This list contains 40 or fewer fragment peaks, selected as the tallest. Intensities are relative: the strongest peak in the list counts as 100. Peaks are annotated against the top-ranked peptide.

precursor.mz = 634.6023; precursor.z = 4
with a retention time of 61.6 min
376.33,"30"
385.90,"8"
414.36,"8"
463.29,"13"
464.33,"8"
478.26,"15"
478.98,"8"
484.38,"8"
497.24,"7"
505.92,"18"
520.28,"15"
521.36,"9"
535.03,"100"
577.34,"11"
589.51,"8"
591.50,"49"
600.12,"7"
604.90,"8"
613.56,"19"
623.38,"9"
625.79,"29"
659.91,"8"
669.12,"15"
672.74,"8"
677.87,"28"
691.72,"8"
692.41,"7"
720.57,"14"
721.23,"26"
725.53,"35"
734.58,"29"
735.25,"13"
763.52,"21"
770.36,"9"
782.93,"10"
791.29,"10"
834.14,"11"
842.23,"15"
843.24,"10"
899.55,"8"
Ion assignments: y1 376.33, y2 463.29, y3 520.28, y4 577.34, y6 721.23, y9^2 505.92, y11^2 613.56, y12^2 677.87, y13^2 734.58, b5 770.36, b5^2 385.90, b8^2 535.03, b9^2 591.50, b12^2 763.52, y13-18^2 725.53
Rank 1: [TMT6plex]-VVTLQGQIIEQSGTMSGGGSK[TMT6plex]
Estimated probability: 99%
Other possibilities: n/a
Modifications: a TMT 6/10/11-plex tag on the N-terminus and a TMT 6/10/11-plex tag on K21
Monoisotopic mass: 2534.3780 Da
Matched intensity: 61%
Cleavages seen: 10 of 20
From protein: Structural maintenance of chromosomes protein 4 (Smc4, Q8CG47)
Position in protein: 735-755
Taxon: Mus musculus
Measured neutral mass: 2534.380 Da
Order not shown by the fragments: V1-Q5, G6-I8, Q11-S12, G13-M15, S16-G17

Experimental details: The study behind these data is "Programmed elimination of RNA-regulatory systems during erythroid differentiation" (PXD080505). Species listed for the study: Homo sapiens and Mus musculus. Conditions of this sample: material: sorted blood reticulocytes; method: TMT multiplexed, SPS-MS3 with FAIMS; fraction: BPRP fraction 11. Proteolysis was carried out with trypsin. Method used for fragmentation: CID. Low-resolution MS/MS; allow 0.5 m/z on fragment masses.